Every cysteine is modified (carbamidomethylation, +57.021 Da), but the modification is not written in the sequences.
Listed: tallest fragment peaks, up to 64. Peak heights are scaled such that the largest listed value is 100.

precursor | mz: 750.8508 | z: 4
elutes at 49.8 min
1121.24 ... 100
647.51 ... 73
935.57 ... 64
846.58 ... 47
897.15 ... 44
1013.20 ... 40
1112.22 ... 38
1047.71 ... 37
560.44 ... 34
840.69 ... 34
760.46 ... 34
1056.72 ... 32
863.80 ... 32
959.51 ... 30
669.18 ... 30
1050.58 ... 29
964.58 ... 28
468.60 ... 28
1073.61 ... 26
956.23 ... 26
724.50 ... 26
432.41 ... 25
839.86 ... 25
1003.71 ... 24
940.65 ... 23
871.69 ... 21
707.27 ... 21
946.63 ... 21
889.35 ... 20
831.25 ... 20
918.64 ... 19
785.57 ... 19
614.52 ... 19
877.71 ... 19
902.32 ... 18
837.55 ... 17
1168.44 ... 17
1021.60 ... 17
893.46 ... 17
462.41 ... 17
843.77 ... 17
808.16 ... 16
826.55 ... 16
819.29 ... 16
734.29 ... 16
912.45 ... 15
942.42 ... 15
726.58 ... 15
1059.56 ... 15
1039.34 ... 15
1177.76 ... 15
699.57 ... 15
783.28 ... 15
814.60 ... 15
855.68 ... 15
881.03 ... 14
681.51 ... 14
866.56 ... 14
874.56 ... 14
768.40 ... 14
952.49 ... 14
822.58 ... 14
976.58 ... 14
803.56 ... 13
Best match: KGELSPSFINPSPHDSSEDSELSQAEGR - 90%
Elemental formula: C125H194N36O50
Precursor error: -0.1 ppm
Share of listed intensity explained: 40%
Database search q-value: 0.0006
Protein match: Microtubule-associated protein 1A isoform X1 (MAP1A, A0ABM5EWX5)
Species: Pogona vitticeps
Stretches of unproven order: K1-S7, P11-D19, A25-R28
Fragment annotation: y4 at 432.41, y5 at 560.44, y6 at 647.51, y7 at 760.46, y9 at 976.58, y18++ at 964.58, y19++ at 1021.60, b7 at 699.57, b8 at 846.58, b9 at 959.51, b19++ at 1013.20, b20++ at 1056.72, b21++ at 1121.24, b22++ at 1177.76, b20-H2O++ at 1047.71, b21-H2O++ at 1112.22, b7-H2O or y19+++ at 681.51, b10 or y10-H2O at 1073.61

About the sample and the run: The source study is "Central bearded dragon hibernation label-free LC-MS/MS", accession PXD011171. The sample material stems from Pogona vitticeps. Proteins were digested with trypsin. Analysis was carried out on Orbitrap Fusion Lumos. Fragment tolerance: 0.5 m/z.